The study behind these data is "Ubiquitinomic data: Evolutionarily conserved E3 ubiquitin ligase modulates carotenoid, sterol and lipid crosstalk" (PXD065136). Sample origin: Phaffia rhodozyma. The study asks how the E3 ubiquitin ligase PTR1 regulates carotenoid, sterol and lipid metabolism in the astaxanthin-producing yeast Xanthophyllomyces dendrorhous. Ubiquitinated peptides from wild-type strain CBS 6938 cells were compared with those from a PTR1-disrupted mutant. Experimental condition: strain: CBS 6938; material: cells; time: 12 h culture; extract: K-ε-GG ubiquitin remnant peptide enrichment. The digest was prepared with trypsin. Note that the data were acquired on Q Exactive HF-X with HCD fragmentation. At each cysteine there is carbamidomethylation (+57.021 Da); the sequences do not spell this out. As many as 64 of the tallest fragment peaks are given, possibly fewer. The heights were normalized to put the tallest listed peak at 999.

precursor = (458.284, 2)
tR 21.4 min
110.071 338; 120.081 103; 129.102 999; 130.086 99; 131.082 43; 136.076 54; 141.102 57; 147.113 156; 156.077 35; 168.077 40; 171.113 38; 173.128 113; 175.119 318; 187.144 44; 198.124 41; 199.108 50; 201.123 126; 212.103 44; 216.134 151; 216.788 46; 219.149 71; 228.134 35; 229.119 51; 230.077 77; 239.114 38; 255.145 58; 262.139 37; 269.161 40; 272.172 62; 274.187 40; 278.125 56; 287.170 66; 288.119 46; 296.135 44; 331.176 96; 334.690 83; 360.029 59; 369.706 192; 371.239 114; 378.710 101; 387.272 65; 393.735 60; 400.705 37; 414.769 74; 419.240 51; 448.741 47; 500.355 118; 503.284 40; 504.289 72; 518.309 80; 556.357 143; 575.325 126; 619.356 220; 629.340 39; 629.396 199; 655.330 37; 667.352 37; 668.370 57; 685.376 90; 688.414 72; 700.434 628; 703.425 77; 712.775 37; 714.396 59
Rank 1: SKAEILVR (near certain)
Formula: C40H74N12O12; Bonds covered: 7 of 7; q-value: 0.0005; Protein: Signal recognition particle subunit SRP14 (A0A0F7SVL0); Protein's organism: Phaffia rhodozyma; Measured neutral mass: 914.553 Da; Stretches of unproven order: none
Labelled peaks:
175.119,y(1)
198.124,b(2)-H2O
199.108,b(2)-NH3
216.134,b(2)
269.161,b(3)-H2O
274.187,y(2)
287.170,b(3)
387.272,y(3)
414.769,y(7)^2
500.355,y(4)
629.396,y(5)
700.434,y(6)